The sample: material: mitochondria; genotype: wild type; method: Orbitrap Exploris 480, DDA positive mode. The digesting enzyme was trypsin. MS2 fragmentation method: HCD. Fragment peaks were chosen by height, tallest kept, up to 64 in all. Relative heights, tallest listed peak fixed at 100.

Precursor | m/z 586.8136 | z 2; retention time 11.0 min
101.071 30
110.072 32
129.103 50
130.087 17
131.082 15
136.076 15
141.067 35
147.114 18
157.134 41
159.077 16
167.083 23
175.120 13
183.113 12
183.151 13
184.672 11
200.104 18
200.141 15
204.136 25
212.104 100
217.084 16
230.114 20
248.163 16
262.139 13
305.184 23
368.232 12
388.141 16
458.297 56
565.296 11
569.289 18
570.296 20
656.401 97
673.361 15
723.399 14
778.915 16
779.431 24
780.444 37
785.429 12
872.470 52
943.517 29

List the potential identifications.
GTAASEPTPITK [99%]

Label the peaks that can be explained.
y1 = 147.114, y2 = 248.163, y4 = 458.297, y6 = 656.401, y7 = 785.429, y8 = 872.470, y9 = 943.517, b2 = 159.077, b3 = 230.114, y1-H2O = 129.103, y1-NH3 = 130.087, b2-H2O = 141.067, b3-H2O = 212.104, a2 = 131.082, internal-SE = 217.084

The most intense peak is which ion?
m/z 212.104 is labelled b3-H2O, which refers to the first 3 residues (GTA), charge 1+ after loss of water.

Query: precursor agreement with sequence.
We calculate m/z 586.8115, so the error is +3.6 ppm.

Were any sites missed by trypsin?
No missed sites.

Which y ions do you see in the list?
y1, y2, y4, y6, y7, y8 and y9.